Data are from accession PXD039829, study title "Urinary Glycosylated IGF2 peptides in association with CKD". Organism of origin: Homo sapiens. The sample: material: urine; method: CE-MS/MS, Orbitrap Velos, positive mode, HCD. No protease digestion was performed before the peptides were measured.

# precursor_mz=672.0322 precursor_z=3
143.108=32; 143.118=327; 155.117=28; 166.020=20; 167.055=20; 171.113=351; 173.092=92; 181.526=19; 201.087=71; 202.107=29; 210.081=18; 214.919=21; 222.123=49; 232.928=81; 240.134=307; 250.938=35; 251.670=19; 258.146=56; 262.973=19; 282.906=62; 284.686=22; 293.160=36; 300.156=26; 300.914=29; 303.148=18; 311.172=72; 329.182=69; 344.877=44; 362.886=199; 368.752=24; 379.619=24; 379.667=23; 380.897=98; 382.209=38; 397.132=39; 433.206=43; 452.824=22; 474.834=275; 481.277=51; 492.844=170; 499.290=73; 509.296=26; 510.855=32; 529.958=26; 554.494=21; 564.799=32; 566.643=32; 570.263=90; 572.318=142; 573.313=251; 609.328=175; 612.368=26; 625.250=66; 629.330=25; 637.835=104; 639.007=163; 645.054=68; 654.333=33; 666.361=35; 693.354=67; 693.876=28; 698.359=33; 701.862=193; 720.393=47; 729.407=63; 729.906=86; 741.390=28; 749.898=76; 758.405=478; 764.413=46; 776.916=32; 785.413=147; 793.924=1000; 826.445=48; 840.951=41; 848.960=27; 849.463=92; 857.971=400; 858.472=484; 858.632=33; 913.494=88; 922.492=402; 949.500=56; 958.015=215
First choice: VAEKALQEYRKKHREE
Estimated probability: 99%
Error: -0.4 ppm | Share of listed intensity explained: 71% | Bonds covered: 11 of 15 | From protein: Clusterin (CLU, P10909) | Position in protein: 434-449 | Measured neutral mass: 2013.075 Da | Residues the ladder does not order: Y9-K11, R14-E16
Fragment matches: 433.206 = y3+ +REE, 570.263 = y4+ +H, 698.359 = y5+ +K, 573.313 = y8++ +YRK, 637.835 = y9++ +E, 701.862 = y10++ +Q, 758.405 = y11++ +L, 793.924 = y12++ +A, 857.971 = y13++ +K, 572.318 = y13+++, 922.492 = y14++ +E, 958.015 = y15++ +A, 639.007 = y15+++, 171.113 = b2+ +VA, 300.156 = b3+ +E, 499.290 = b5+ +KA, 612.368 = b6+ +L, 564.799 = y8-NH3++, 693.354 = y10-NH3++, 749.898 = y11-NH3++, 785.413 = y12-NH3++, 848.960 = y13-H2O++, 849.463 = y13-NH3++, 913.494 = y14-H2O++, 949.500 = y15-NH3++, 481.277 = b5-H2O+, 143.118 = a2+, 666.361 = precursor-NH3+++, 173.092 = int. AE-CO, 201.087 = int. AE, 240.134 = int. EK-H2O, 258.146 = int. EK, 311.172 = int. AEK-H2O, 329.182 = int. AEK, 858.472 = y13++ isotope